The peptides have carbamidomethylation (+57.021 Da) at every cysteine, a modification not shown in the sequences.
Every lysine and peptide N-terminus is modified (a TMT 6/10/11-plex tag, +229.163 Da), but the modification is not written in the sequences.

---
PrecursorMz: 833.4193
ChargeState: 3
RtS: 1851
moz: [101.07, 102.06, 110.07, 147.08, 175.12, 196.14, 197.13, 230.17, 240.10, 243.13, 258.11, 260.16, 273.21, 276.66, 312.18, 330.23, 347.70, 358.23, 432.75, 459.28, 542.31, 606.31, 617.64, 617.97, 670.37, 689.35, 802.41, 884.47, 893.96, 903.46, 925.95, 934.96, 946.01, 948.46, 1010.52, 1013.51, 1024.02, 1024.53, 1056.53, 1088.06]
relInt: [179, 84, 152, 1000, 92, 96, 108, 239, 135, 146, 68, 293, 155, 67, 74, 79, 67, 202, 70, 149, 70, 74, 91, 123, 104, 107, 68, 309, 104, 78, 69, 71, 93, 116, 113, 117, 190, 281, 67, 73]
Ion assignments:
147.08  y1
260.16  y2
358.23  b1
459.28  b2
606.31  b3
948.46  b6
934.96  b14++
243.13  y2-NH3
542.31  b3-CH4SO
670.37  b4-CH4SO
884.47  b6-CH4SO
1013.51  b7-CH4SO
925.95  b14-H2O++
330.23  a1
240.10  internal EQ-H2O
258.11  internal EQ
101.07  imm(Q)
102.06  imm(E)
110.07  imm(H)
230.17  tag ion
Top hit: QTM[Oxidation]QVDEHARPQTTLEQLQ
Confidence in the match: 75%

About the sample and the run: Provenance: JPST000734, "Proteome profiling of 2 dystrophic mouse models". Origin (species): Mus musculus. Sample conditions: strain: C57BL/6 background; material: tibialis anterior muscle; health: mixed: healthy and Duchenne muscular dystrophy models; multiplexed genotypes: wild type, mdx, mdx52 (3 mice each); fraction: IEF fraction 52. For digestion, trypsin was used. Measured on Q Exactive (HCD).